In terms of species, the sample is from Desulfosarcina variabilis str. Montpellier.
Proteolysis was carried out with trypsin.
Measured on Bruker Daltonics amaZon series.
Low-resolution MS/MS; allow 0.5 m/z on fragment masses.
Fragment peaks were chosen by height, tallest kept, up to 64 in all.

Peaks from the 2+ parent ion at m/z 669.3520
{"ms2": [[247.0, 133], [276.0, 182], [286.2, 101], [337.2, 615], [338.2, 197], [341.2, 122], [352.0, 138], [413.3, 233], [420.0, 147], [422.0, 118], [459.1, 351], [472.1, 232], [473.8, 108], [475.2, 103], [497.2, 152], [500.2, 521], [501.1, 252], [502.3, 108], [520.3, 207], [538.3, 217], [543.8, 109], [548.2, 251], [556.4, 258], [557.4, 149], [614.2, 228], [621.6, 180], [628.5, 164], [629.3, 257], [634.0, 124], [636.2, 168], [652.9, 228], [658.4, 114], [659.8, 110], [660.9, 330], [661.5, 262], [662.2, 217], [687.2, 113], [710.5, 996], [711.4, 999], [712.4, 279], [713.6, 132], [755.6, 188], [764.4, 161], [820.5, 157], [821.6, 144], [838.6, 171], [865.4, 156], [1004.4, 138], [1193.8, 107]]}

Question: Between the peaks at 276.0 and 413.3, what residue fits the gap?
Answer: Difference 137.3, in line with histidine (H) (residue mass 137.1).

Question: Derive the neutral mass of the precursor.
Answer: 1336.689 Da, the result of (m/z minus 1.00728) times 2.

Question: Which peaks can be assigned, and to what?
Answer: 276.0 (y2 +EK), 413.3 (y3 +H), 710.5 (y6 +PLS), 337.2 (b3 +[Gln->pyro-Glu]-QPQ), 628.5 (b5 +YK), 420.0 (y7²⁺ or b7²⁺), 500.2 (y4 or b4), 820.5 (b7-H2O or y7-H2O), 838.6 (y7 or b7)

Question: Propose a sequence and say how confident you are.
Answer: {"[Gln->pyro-Glu]-QPQYKPLSHEK": "confident"}

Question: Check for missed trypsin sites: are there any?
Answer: No, none.

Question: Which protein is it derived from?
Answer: ATP synthase subunit alpha (atpA, A0A5K7ZZS8, Desulfosarcina ovata), residues 422 to 432.

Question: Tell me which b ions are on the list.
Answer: b3 and b5.